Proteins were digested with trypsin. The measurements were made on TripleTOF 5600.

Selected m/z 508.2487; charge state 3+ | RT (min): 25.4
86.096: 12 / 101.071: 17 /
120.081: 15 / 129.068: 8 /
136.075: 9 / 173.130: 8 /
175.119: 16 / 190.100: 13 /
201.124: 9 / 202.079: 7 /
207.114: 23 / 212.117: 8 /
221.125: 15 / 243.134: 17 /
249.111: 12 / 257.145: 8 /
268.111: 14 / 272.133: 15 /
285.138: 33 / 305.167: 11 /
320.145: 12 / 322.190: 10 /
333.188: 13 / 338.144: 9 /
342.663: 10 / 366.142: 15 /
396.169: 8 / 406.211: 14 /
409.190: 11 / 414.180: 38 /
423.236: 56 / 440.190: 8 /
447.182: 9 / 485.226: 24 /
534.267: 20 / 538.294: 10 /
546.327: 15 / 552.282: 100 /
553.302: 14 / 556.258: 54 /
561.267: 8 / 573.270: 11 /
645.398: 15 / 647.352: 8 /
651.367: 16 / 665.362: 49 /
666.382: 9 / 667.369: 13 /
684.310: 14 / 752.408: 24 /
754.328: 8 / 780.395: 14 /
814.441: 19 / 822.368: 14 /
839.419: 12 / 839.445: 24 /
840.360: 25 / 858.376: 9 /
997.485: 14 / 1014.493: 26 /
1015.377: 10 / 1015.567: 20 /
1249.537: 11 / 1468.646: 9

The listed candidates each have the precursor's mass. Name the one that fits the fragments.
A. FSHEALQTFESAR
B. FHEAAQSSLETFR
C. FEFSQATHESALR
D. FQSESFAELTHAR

Option B, FHEAAQSSLETFR.

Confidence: 99%
Peaks accounted for:
| m/z | ion |
|---|---|
| 175.119 | y1 |
| 322.190 | y2 |
| 423.236 | y3 |
| 552.282 | y4 |
| 665.362 | y5 |
| 333.188 | y5^2 |
| 752.408 | y6 |
| 839.419 | y7 |
| 285.138 | b2 |
| 414.180 | b3 |
| 485.226 | b4 |
| 556.258 | b5 |
| 684.310 | b6 |
| 342.663 | b6^2 |
| 858.376 | b8 |
| 305.167 | y2-17 |
| 406.211 | y3-17 |
| 534.267 | y4-18 |
| 647.352 | y5-18 |
| 396.169 | b3-18 |
| 754.328 | b7-17 |
| 840.360 | b8-18 |
| 257.145 | a2 |
| 173.130 | int SL-28 |
| 201.124 | int SL |
| 243.134 | int LE |
| 86.096 | L/I immonium |
| 101.071 | Q immonium |
| 120.081 | F immonium |